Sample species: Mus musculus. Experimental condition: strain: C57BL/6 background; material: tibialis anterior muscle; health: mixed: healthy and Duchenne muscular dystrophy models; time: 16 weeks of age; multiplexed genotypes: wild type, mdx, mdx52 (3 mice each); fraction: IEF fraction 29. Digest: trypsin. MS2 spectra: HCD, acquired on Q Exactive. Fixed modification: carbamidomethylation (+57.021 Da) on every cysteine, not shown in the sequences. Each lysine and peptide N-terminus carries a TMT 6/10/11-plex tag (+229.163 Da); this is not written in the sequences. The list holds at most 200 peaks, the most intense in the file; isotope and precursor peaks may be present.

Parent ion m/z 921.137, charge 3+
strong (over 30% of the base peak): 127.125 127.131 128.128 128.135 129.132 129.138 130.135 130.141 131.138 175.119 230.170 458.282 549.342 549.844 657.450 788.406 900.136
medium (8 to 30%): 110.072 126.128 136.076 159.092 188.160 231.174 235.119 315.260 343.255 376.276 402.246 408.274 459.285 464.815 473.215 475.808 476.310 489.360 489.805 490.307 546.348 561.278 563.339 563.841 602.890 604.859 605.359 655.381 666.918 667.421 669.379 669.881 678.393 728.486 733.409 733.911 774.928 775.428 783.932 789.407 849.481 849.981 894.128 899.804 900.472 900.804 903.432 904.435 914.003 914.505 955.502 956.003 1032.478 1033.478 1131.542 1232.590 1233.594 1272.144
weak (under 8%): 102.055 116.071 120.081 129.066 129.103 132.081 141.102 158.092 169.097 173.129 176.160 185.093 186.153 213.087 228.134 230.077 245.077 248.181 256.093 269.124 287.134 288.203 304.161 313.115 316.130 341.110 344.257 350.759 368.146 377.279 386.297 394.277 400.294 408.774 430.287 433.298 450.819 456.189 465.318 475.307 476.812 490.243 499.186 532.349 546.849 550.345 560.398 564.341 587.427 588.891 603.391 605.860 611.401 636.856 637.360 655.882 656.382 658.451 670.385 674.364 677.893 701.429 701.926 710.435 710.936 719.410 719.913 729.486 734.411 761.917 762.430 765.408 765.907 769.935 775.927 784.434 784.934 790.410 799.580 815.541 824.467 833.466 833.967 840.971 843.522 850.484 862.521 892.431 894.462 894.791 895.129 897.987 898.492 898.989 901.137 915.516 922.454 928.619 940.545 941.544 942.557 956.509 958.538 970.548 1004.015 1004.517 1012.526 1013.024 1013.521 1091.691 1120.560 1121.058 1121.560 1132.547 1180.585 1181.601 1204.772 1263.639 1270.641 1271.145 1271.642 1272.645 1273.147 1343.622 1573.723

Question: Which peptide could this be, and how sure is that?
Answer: LDKYFM[Oxidation]EQTVEDNLAWER
Est. probability: 99%
Close rivals: none close

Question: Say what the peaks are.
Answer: 175.119 -> y1, 304.161 -> y2, 490.243 -> y3, 561.278 -> y4, 674.364 -> y5, 788.406 -> y6, 903.432 -> y7, 1032.478 -> y8, 1131.542 -> y9, 1232.590 -> y10, 343.255 -> b1, 458.282 -> b2, 815.541 -> b3, 408.274 -> b3 2+, 489.805 -> b4 2+, 563.339 -> b5 2+, 636.856 -> b6 2+, 765.408 -> b8 2+, 158.092 -> y1-NH3, 287.134 -> y2-NH3, 473.215 -> y3-NH3, 1343.622 -> y11-NH3, 315.260 -> a1, 430.287 -> a2, 899.804 -> parent-CH4SO 3+, 102.055 -> imm. E, 120.081 -> imm. F, 136.076 -> imm. Y, 159.092 -> imm. W, 230.170 -> tag ion, 126.128 -> reporter ion, 127.125 -> reporter ion, 127.131 -> reporter ion, 128.128 -> reporter ion, 128.135 -> reporter ion, 129.132 -> reporter ion, 129.138 -> reporter ion, 130.135 -> reporter ion, 130.141 -> reporter ion, 131.138 -> reporter ion, 231.174 -> tag ion 13C, 344.257 -> b1 13C, 408.774 -> b3 2+ 13C, 459.285 -> b2 13C, 490.307 -> b4 2+ 13C, 563.841 -> b5 2+ 13C, 564.341 -> b5 2+ 13C2, 637.360 -> b6 2+ 13C, 765.907 -> b8 2+ 13C, 789.407 -> y6 13C, 790.410 -> y6 13C2, 900.136 -> parent-CH4SO 3+ 13C, 900.472 -> parent-CH4SO 3+ 13C2, 900.804 -> parent-CH4SO 3+ 13C3, 904.435 -> y7 13C, 1033.478 -> y8 13C, 1132.547 -> y9 13C, 1233.594 -> y10 13C